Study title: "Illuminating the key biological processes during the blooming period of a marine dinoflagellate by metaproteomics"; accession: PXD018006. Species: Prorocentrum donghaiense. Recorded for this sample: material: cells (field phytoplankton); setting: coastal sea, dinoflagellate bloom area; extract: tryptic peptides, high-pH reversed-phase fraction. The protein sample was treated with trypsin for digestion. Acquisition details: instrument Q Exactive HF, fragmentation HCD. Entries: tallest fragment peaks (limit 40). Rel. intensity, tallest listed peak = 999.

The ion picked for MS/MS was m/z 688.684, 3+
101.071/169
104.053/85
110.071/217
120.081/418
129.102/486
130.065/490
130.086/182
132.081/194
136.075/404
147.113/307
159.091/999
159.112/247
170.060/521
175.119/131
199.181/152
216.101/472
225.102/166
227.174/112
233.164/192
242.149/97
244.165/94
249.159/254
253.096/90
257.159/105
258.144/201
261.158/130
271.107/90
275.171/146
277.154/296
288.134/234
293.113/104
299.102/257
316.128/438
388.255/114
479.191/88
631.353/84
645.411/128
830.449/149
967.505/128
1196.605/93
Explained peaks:
147.113  y1 +K
275.171  y2 +Q
388.255  y3 +L
631.353  y5 +GW
830.449  y7 +AQ
967.505  y8 +H
1196.605  y10 +TQ
316.128  b2 +WE
479.191  b3 +Y
129.102  y1-H2O
130.086  y1-NH3
257.159  y2-H2O
258.144  y2-NH3
288.134  a2
199.181  int. LL-CO
227.174  int. LL
242.149  int. LQ
249.159  int. YL-CO
277.154  int. YL
293.113  int. EY
101.071  immonium Q
110.071  immonium H
136.075  immonium Y
159.091  immonium W
Likeliest peptide: WEYLLYTQHAQGWLQK, probability 99%
Molecular formula: C99H138N24O25
Explained intensity: 60%
Backbone bonds with an ion: 9 of 15
Protein: Rhamnosyl O-methyltransferase (PCOR1329_LOCUS38025, A0ABN9TDE7)
Residues: 325-340
Observed mass: 2063.030 Da
Residues the ladder does not order: W1-E2, L4-Y6, T7-Q8, A10-Q11, G12-W13